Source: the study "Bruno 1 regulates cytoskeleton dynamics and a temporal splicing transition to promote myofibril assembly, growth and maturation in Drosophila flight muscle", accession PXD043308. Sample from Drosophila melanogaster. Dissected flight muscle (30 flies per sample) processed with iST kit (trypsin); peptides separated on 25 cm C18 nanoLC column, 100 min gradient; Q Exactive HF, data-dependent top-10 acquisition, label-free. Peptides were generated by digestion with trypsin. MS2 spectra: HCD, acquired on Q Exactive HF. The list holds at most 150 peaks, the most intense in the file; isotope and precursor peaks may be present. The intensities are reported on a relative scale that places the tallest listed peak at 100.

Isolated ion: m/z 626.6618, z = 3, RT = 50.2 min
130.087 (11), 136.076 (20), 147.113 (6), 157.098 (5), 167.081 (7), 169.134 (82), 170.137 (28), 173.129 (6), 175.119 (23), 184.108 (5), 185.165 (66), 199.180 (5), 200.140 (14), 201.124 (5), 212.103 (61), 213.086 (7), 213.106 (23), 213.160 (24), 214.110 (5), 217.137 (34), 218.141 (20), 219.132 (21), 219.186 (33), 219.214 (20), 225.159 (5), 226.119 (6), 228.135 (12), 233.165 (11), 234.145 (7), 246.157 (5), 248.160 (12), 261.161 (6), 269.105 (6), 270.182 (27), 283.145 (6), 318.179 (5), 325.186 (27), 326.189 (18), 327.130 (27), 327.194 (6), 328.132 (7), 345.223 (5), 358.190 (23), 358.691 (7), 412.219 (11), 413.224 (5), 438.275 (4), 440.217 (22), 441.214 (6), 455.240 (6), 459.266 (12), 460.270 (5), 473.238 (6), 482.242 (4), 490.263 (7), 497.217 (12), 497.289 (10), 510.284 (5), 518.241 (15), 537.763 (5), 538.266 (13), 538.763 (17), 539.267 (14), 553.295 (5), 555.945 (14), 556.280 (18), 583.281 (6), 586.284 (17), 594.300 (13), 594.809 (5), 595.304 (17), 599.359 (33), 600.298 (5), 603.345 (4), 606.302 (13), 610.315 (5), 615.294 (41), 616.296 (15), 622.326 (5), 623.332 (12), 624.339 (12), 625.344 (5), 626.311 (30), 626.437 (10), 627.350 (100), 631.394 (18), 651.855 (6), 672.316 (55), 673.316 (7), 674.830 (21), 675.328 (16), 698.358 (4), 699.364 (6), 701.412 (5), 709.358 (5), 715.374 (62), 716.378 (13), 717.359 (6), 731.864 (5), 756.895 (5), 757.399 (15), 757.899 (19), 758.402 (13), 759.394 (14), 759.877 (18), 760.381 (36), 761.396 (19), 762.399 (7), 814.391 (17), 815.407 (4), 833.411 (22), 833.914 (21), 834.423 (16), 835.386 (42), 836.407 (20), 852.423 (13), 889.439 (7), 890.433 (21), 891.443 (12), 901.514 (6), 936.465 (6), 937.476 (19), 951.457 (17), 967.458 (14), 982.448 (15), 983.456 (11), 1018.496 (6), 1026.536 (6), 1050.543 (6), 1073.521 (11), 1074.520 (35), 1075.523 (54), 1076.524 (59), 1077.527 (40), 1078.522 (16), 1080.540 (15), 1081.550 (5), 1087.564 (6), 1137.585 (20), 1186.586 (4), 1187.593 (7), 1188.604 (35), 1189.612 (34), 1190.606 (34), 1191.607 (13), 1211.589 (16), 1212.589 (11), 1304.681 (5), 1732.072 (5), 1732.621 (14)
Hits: {"VLFGLHMIDHPQQQSK": "99%"}
Mods: none
Chemical formula: C84H132N24O23S
Precursor mass error: +0.9 ppm
Explained intensity: 21%
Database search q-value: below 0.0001
From protein: Ryanodine receptor (RyR, Q24498)
Measured neutral mass: 1876.964 Da
Labelled peaks: {"130.087": "y1-17", "147.113": "y1", "185.165": "a2", "213.160": "b2", "234.145": "y2", "318.179": "int LFG", "358.190": "y6^2", "358.691": "y6^2 iso1", "455.240": "int FGLH", "473.238": "y4-17", "490.263": "y4", "497.217": "int HMID", "555.945": "y14^3", "556.280": "y14^3 iso1", "606.302": "y10^2", "674.830": "y11^2", "675.328": "y11^2 iso1", "698.358": "y6-17", "715.374": "y6", "716.378": "y6 iso1", "759.877": "y13^2", "833.411": "y14^2", "833.914": "y14^2 iso1", "834.423": "y14^2 iso2", "852.423": "y7", "967.458": "y8", "1026.536": "b9", "1080.540": "y9", "1081.550": "y9 iso1", "1211.589": "y10", "1212.589": "y10 iso1"}